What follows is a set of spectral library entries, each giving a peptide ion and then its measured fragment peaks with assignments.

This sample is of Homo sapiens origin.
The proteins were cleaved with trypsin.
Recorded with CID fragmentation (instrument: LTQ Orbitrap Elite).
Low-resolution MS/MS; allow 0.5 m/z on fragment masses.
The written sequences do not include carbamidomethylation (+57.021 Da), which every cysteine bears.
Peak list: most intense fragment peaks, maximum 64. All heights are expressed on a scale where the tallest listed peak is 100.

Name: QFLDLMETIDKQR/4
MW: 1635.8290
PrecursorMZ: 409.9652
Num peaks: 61
129.11 4
175.23 2
188.20 1
200.27 2
215.01 1
215.64 1
216.56 1
234.26 2
241.15 2
252.13 7
258.20 3
265.13 1
274.22 100
300.24 1
309.29 2
322.16 1
346.47 1
347.21 1
356.27 1
358.62 2
371.54 2
373.32 5
374.36 2
375.50 1
376.37 1
377.52 1
378.66 1
380.70 2 y6²⁺
382.33 2
399.66 2
423.98 2
431.00 3 y3
435.70 1
439.60 1
444.93 1
446.14 1
450.53 1
474.34 4
478.43 1
480.04 47
481.13 2
488.38 3
493.88 1
501.64 2 y8-H2O²⁺
503.08 2
510.32 3
522.76 7
524.34 1
525.92 2
531.96 2
536.85 6
545.88 89 y4 or b9²⁺
546.73 1
588.43 1
632.44 1
689.54 1
733.53 2
775.52 1
847.21 1
891.58 4
892.53 1
Confidence: 95%

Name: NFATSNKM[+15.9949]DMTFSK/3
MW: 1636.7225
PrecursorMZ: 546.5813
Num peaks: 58
172.01 2
233.14 1
234.06 9 y2
262.14 6 b2
299.18 1
315.11 2
317.10 2
333.20 2 b3
365.27 1
381.22 2
394.68 2
417.20 1
434.18 1
454.17 1
466.61 1
475.18 1
482.27 3 y4
484.56 1
493.38 3
502.50 3 y8²⁺
508.30 7
509.08 1
511.93 1
513.75 7
519.61 1
551.26 1
559.06 1
577.94 1
593.41 3
602.87 7 y10²⁺
613.36 1
622.24 3
626.62 3
635.29 1
636.30 3
643.30 2
647.48 3
648.48 1
653.40 28 y11²⁺
656.98 3
680.09 12 y12-H2O²⁺
688.97 100 y12²⁺
689.75 2
693.73 1
699.92 1
728.30 2
737.51 1
746.04 2
753.52 2 y13-H2O²⁺
758.64 2
762.53 3 y13²⁺
767.43 14
768.24 1
769.75 1
772.25 1
781.96 1
834.49 1
906.52 1
Confidence: 95%